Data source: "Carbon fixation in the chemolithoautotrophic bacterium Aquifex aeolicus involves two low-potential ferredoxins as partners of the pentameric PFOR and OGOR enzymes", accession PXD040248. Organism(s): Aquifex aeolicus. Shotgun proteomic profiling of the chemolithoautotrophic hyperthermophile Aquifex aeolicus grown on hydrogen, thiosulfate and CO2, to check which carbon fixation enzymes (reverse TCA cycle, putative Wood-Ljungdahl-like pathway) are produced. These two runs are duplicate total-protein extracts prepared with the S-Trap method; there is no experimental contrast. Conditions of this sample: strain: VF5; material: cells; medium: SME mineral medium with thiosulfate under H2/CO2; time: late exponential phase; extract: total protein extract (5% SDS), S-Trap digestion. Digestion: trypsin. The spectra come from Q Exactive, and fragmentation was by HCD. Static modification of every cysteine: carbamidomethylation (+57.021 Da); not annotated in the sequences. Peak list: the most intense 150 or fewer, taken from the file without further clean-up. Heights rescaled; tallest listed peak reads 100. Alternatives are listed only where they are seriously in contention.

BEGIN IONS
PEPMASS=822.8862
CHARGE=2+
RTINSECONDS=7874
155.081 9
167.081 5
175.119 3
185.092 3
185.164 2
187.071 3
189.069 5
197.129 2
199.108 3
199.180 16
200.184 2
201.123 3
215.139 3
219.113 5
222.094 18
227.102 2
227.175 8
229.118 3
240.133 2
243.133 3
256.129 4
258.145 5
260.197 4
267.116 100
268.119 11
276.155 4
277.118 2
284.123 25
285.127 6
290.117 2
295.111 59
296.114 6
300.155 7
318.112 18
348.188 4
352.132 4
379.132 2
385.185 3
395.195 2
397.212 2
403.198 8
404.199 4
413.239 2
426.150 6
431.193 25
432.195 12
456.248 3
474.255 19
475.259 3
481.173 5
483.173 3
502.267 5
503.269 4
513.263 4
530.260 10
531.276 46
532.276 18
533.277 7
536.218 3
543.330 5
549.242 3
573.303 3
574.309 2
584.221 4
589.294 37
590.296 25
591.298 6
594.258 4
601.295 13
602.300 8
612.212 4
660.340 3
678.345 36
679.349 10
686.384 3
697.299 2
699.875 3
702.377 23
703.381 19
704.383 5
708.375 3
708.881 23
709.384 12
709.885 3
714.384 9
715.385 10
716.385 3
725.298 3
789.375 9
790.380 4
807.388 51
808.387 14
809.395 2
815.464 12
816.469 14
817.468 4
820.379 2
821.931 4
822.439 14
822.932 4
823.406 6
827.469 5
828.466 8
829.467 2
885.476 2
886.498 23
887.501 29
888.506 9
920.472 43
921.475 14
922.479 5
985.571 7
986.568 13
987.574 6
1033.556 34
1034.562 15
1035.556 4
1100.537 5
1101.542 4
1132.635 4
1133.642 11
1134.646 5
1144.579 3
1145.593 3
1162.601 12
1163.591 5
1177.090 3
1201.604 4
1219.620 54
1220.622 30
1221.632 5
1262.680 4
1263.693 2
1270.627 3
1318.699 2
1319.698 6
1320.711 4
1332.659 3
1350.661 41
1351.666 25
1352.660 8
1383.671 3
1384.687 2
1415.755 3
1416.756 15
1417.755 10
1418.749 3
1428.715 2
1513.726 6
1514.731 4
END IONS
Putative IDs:
- MYMGELIEFGPTEK (99%)
PTMs: none | Formula: C74H113N15O23S2 | Calculated monoisotopic mass: 1643.7575 Da | Precursor error: +0.2 ppm | Explained intensity: 60% | Cleavages seen: 11 of 13 | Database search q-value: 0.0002 | Protein match: Phosphate import ATP-binding protein PstB (pstB, O67154) | Protein positions: 225-238 | Cleavage: one end was not made by the enzyme
Fragment matches: a2 267.116 | b2 295.111 | y11 1219.620 | y7 807.388 | y5 531.276 | y8 920.472 | y12 1350.661 | y6 678.345 | y9 1033.556 | y11 iso1 1220.622 | y12 iso1 1351.666 | internal-MGEL 431.193 | y4 474.255 | y5 iso1 532.276 | internal-MGE 318.112 | internal-LI-CO 199.180 | y9 iso1 1034.562 | y7 iso1 808.387 | y8 iso1 921.475 | y10 1162.601 | internal-MGEL iso1 432.195 | a2 iso1 268.119 | y6 iso1 679.349 | y7-H2O 789.375 | internal-GP 155.081 | internal-FGPT 403.198 | y12 iso2 1352.660 | internal-LI 227.175 | internal-GEL 300.155 | y5 iso2 533.277 | b2 iso1 296.114 | b3 426.150 | y13 1513.726 | y11 iso2 1221.632 | y8 iso2 922.479 | internal-MG 189.069 | internal-YMGE 481.173 | y2-H2O 258.145 | internal-YMG 352.132 | y9 iso2 1035.556 | y11-H2O 1201.604 | y13 iso1 1514.731 | y5-H2O 513.263 | internal-GPT 256.129 | y7-H2O iso1 790.380 | y2 276.155 | internal-FGPT iso1 404.199 | a5 584.221 | b5 612.212 | internal-GE 187.071 | y4 iso1 475.259 | y4-H2O 456.248 | b6 725.298 | internal-EL-CO 215.139 | y12-H2O 1332.659 | b4 483.173 | internal-PT 199.108 | internal-EL 243.133 | y6-H2O 660.340 | y10-H2O 1144.579 | internal-GELI 413.239 | internal-LI-CO iso1 200.184 | b7-H2O 820.379 | y7-H2O++ 395.195 | internal-EF 277.118 | y7 iso2 809.395